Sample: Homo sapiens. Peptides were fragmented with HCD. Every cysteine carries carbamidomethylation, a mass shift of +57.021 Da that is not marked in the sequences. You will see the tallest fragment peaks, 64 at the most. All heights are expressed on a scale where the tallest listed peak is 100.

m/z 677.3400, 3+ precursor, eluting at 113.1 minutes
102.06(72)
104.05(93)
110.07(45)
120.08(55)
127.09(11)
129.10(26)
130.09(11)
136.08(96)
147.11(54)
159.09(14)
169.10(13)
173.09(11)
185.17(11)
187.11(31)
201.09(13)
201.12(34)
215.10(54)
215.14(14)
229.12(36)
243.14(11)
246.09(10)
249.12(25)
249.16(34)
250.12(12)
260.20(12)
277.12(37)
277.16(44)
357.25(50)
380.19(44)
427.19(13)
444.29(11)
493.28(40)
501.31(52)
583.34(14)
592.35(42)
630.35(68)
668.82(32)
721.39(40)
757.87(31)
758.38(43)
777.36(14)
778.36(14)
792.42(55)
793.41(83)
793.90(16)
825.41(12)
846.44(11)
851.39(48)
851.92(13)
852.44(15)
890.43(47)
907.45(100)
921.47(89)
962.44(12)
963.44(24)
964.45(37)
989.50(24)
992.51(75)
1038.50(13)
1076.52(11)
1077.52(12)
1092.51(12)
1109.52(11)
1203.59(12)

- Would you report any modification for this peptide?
  No modification to report.

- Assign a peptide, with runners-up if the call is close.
  ELHIVEAEAMNYEGSPIK
Match confidence: fairly high, 95%

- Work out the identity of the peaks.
  m/z 102.06: a1
m/z 104.05: imm. M
m/z 110.07: imm. H
m/z 129.10: y1-H2O
m/z 130.09: y1-NH3
m/z 136.08: imm. Y
m/z 147.11: y1
m/z 173.09: internal EA-CO
m/z 201.09: internal EA
m/z 201.12: internal VE-CO
m/z 215.14: a2
m/z 229.12: internal VE
m/z 243.14: b2
m/z 246.09: internal MN
m/z 260.20: y2
m/z 357.25: y3
m/z 380.19: b3
m/z 444.29: y4
m/z 493.28: b4
m/z 501.31: y5
m/z 592.35: b5
m/z 630.35: y6
m/z 721.39: b6
m/z 792.42: b7
m/z 793.41: y7
m/z 890.43: y8-NH3
m/z 907.45: y8
m/z 921.47: b8
m/z 992.51: b9
m/z 1038.50: y9
m/z 1092.51: y10-NH3
m/z 1109.52: y10